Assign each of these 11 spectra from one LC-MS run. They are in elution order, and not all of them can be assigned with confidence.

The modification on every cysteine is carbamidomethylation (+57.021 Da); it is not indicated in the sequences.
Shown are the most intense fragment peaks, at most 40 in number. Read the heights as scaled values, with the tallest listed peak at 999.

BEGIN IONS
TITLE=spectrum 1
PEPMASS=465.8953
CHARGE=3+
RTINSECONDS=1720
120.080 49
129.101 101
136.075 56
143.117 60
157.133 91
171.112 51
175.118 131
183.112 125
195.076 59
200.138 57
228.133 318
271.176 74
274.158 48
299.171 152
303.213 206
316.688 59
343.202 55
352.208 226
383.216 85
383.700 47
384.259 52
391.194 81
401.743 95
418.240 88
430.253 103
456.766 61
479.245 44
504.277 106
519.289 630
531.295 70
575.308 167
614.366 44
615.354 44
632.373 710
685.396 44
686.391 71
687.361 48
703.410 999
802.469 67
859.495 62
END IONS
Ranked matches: {"QRHGLDNGDLDR": "60%"}
Measured neutral mass: 1394.664 Da
Marked peaks:
175.118: y1
479.245: b4
575.308: b5-NH3
Another precursor seems to contribute: AGVALTDRK [z=2] - b3 228.133, b4 299.171, y2 303.213, y3 418.240, y4 519.289, y5 632.373, y6 703.410, y8 859.495

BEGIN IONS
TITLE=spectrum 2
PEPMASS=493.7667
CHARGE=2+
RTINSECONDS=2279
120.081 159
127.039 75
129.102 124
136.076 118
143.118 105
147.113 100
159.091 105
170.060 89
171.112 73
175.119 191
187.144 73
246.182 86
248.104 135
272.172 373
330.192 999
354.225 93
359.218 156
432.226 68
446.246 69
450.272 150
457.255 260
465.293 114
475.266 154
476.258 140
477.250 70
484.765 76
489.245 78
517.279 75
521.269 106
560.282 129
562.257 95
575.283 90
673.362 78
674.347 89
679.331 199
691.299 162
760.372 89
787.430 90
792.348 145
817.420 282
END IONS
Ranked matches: {"QAIVEAAER": "90%"}
Theoretical neutral mass: 985.5193 Da | Error: -0.4 ppm | Measured neutral mass: 985.519 Da | Order taken from the database: Q1-A2, E5-E8
Marked peaks:
175.119: y1
484.765: p-H2O 2+
575.283: y5
674.347: y6
787.430: y7
Another precursor seems to contribute: AVGSLAAAGDR [z=2] - b2 171.112, y5 489.245, y6 560.282, y7 673.362, y9 817.420

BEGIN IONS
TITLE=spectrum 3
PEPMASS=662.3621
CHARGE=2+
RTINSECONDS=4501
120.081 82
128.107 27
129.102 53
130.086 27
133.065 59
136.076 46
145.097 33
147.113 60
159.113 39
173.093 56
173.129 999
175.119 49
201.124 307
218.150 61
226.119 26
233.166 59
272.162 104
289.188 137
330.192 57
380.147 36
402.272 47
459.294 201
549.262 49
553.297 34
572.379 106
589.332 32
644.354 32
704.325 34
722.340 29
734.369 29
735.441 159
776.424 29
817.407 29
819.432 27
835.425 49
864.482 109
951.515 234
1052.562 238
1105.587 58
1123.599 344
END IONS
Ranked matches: {"SIATSEYLGIAAK": "99%"}
Theoretical neutral mass: 1322.7082 Da | Error: +1.1 ppm | Measured neutral mass: 1322.710 Da | Order taken from the database: S1-I2
Marked peaks:
129.102: y1-H2O
130.086: y1-NH3
136.076: imm. Y
145.097: internal AT-CO
147.113: y1
173.093: internal AT
173.129: a2
201.124: b2
218.150: y2
272.162: b3
289.188: y3
380.147: internal SEY
402.272: y4
459.294: y5
553.297: y11-H2O 2+
572.379: y6
735.441: y7
864.482: y8
951.515: y9
1052.562: y10
1105.587: y11-H2O
1123.599: y11

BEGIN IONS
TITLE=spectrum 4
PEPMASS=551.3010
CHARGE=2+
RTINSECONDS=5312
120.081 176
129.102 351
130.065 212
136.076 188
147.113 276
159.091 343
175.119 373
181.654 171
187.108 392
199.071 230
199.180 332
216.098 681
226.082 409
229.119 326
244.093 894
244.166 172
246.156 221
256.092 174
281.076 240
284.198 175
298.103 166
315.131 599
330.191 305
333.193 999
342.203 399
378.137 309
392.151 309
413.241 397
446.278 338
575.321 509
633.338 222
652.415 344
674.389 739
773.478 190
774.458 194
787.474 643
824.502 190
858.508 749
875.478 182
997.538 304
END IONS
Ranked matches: {"NEALVEIWK": "99%"}
Theoretical neutral mass: 1100.5866 Da | Error: +0.8 ppm | Measured neutral mass: 1100.587 Da | Order taken from the database: N1-E2
Marked peaks:
129.102: y1-H2O
147.113: y1
159.091: imm. W
216.098: a2
226.082: b2-H2O
229.119: internal VE
244.093: b2
284.198: internal ALV
298.103: b3-NH3
315.131: b3
333.193: y2
342.203: internal LVE
413.241: internal EALV
446.278: y3
575.321: y4
674.389: y5
787.474: y6
858.508: y7

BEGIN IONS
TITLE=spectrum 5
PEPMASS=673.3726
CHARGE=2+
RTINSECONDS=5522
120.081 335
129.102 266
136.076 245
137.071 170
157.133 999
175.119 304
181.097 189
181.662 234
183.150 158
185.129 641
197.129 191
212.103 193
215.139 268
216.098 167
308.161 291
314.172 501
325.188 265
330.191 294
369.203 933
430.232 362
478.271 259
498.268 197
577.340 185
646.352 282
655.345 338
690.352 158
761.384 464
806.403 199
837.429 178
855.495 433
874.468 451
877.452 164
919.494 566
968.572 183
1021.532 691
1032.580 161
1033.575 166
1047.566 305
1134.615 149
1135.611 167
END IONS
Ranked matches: {"ALEIGADVVLM(ox)AK": "90%"}
Theoretical neutral mass: 1344.7323 Da | Error: -1.2 ppm | Measured neutral mass: 1344.731 Da | Order taken from the database: A1-L2, G5-V8, L10-K13
Marked peaks:
129.102: y1-H2O
157.133: a2
185.129: b2
314.172: b3
330.191: y6-NH3 2+
478.271: y4
577.340: y5
855.495: y9-CH4SO
919.494: y9
1032.580: y10
1033.575: y10 iso1
Another precursor seems to contribute: NPLFLDEQLTR [z=2] - y1 175.119, b2 212.103, b3 325.188, y5 646.352, y6 761.384, y7 874.468, y8 1021.532, y9 1134.615

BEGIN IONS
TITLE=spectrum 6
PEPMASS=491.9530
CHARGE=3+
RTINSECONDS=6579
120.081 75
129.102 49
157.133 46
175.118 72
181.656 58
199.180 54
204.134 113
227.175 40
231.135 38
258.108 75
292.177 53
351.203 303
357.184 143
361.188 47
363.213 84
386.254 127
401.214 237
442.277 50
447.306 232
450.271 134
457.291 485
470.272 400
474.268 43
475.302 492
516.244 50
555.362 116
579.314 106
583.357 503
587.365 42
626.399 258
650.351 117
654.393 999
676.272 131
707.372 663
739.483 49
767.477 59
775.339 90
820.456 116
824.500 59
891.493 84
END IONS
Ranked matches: {"RAELLALGAEVFGK": "99%"}
Theoretical neutral mass: 1472.8351 Da | Error: +1.4 ppm | Measured neutral mass: 1472.837 Da | Order taken from the database: R1-E3, G13-K14
Marked peaks:
120.081: imm. F
129.102: y1-H2O
199.180: internal LL-CO
204.134: y2
227.175: internal LL
258.108: internal GAE
351.203: y3
357.184: b3
442.277: a4
450.271: y4
470.272: b4
555.362: a5
579.314: y5
583.357: b5
626.399: a6
650.351: y6
654.393: b6
707.372: y7
739.483: a7
767.477: b7
820.456: y8
824.500: b8
891.493: y9

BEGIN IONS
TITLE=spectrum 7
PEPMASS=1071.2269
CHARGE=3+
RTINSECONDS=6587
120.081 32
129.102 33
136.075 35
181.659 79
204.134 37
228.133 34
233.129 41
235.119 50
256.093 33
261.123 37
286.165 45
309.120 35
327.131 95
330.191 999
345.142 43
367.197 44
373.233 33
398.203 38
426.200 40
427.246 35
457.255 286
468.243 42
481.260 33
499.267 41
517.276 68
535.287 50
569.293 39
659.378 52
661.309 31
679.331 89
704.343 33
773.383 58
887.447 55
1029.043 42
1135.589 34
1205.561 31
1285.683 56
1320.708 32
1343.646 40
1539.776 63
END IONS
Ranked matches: {"ADGTVQASLVNVGLLPHPVSGEPSLGFTTYGK": "90%"}
Theoretical neutral mass: 3210.6561 Da | Error: +0.9 ppm | Measured neutral mass: 3210.659 Da | Order taken from the database: A1-T4, V5-Q6, A7-V10, N11-V12, G13-L15, P16-H17, P18-V19, S20-L25, G26-F27, G31-K32
Marked peaks:
120.081: imm. F
129.102: y1-H2O
136.075: imm. Y
204.134: y2
327.131: b4-H2O
345.142: b4
367.197: y3
426.200: b5-H2O
468.243: y4
569.293: y5
773.383: y7
887.447: y17 2+
1029.043: y20 2+
1135.589: y22 2+
1320.708: y26 2+
1343.646: y13
1539.776: y15

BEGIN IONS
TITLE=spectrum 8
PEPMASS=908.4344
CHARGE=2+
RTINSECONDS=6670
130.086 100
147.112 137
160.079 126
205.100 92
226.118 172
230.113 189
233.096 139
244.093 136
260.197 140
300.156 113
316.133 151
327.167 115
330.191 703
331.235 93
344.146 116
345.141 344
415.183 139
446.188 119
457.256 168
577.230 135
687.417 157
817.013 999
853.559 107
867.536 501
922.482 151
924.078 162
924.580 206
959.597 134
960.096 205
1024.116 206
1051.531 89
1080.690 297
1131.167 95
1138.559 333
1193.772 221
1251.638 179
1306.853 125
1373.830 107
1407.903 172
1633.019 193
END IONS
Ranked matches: {"TGDSGFLSEGELFIMGR": "90%"}
Theoretical neutral mass: 1814.8509 Da | Error: +1.8 ppm | Measured neutral mass: 1814.854 Da | Order taken from the database: T1-F6, G10-R17
Marked peaks:
922.482: y8
1051.531: y9
1138.559: y10
1251.638: y11
Another precursor seems to contribute: MTTQDVEAITPQTLINIRPVVAAIK [z=3] - y1 147.112, b2 233.096, y2 260.197, y3 331.235, b5 577.230, y8 853.559, y10 1080.690, y11 1193.772, y12 1306.853, y13 1407.903, y15 1633.019

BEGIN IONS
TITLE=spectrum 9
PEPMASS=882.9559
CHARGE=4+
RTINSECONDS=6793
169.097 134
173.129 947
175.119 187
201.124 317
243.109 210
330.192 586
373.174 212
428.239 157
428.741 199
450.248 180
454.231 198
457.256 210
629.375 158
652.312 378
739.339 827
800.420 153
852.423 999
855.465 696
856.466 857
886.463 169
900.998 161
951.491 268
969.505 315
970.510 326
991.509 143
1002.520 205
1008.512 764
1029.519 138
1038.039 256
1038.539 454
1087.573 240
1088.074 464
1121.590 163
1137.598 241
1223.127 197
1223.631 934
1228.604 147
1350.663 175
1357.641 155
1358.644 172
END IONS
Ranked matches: {"GNAINTVGELPAVGSPAPAFTLTGGDLGVISSDQFR": "90%"}
Theoretical neutral mass: 3527.7896 Da | Error: +1.4 ppm | Measured neutral mass: 3527.794 Da | Order taken from the database: G1-A3, I4-L10, P11-A12, V13-T23, G24-D26, S32-D33, Q34-F35
Marked peaks:
169.097: internal PA
173.129: internal TV-CO
175.119: y1
201.124: internal TV
243.109: b3
450.248: y3
652.312: y5
739.339: y6
852.423: y7
951.491: y8
969.505: b10
970.510: b10 iso1
1008.512: y9
1121.590: y10
1137.598: b12
1223.127: y25-H2O 2+
1223.631: y25-NH3 2+
1350.663: y13

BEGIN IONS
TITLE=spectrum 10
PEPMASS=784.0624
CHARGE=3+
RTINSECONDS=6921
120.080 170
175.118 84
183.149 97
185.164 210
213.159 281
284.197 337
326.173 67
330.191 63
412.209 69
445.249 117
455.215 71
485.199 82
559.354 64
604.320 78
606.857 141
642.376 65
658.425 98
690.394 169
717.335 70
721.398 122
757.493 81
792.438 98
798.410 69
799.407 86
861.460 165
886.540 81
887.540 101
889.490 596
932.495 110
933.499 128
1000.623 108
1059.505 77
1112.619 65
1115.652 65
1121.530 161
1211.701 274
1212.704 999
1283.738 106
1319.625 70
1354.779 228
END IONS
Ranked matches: {"GGDPSAPIVYEDFLPASAAGIFR": "60%"}
Measured neutral mass: 2349.165 Da
Marked peaks:
120.080: imm. F
175.118: y1
445.249: y9 2+
485.199: b6
721.398: y7
792.438: y8
889.490: y9
933.499: y17 2+
Another precursor seems to contribute: VLAAPDLEVVALLSR [z=2] - b2 213.159, b3 284.197, y5 559.354, y6 658.425, y7 757.493, y8 886.540, y11 1211.701

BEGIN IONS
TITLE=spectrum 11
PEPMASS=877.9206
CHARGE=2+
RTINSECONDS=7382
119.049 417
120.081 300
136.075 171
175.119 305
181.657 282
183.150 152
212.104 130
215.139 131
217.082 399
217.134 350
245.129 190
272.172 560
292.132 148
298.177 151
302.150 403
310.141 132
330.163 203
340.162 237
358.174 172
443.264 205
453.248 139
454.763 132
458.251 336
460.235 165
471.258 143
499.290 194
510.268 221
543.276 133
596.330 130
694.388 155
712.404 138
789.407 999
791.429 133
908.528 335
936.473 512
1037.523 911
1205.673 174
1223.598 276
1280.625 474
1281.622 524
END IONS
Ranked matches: {"(ac)-STPFGWTFPYAWPR": "99%"}
Theoretical neutral mass: 1753.8253 Da | Error: +0.8 ppm | Measured neutral mass: 1753.827 Da | Order taken from the database: S1-F4, P9-A11
Marked peaks:
120.081: imm. F
136.075: imm. Y
175.119: y1
217.134: internal PF-CO
245.129: internal PF
272.172: y2
302.150: internal PFG
310.141: b3-H2O
458.251: y3
789.407: y6
936.473: y7
1037.523: y8
1223.598: y9
1280.625: y10
1281.622: y10 iso1

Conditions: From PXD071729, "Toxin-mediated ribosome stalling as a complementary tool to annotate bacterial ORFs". Derived from Mycobacterium tuberculosis H37Rv. Digestion: trypsin. The instrument in this experiment was Orbitrap Eclipse.